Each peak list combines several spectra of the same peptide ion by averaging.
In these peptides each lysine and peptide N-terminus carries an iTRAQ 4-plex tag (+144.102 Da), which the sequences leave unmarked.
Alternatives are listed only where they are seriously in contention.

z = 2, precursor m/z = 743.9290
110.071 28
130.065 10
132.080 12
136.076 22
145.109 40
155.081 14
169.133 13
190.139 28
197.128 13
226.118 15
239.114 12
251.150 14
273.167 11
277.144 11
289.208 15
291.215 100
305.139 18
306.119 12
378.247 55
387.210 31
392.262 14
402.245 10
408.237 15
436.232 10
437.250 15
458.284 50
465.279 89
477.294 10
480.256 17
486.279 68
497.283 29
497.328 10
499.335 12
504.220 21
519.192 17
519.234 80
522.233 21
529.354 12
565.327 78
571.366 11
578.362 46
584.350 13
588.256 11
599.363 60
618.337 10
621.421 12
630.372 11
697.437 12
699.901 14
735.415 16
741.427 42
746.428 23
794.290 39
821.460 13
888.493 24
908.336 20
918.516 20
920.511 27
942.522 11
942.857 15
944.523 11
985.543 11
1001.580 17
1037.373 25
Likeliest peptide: QNVLFYLSSK (confidence 99%)
Elemental formula: C64[13C]6H111N15[15N]2O18; Calculated monoisotopic mass: 1485.8435 Da; Explained intensity: 45%; Cleavages seen: 9 of 9
Fragment ions: 291.215 is y(1) | 465.279 is y(3) | 486.279 is b(3) | 599.363 is b(4) | 378.247 is y(2) | 458.284 is a(3) | 578.362 is y(4) | 741.427 is y(5) | 145.109 is intact tag | 387.210 is b(2) | 888.493 is y(6) | 746.428 is b(5) | 136.076 is immonium Y | 1001.580 is y(7) | 735.415 is precursor-NH3++ | 571.366 is a(4) | 273.167 is b(1)

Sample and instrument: The sample derives from Plasmodium falciparum. The spectra were recorded with HCD fragmentation.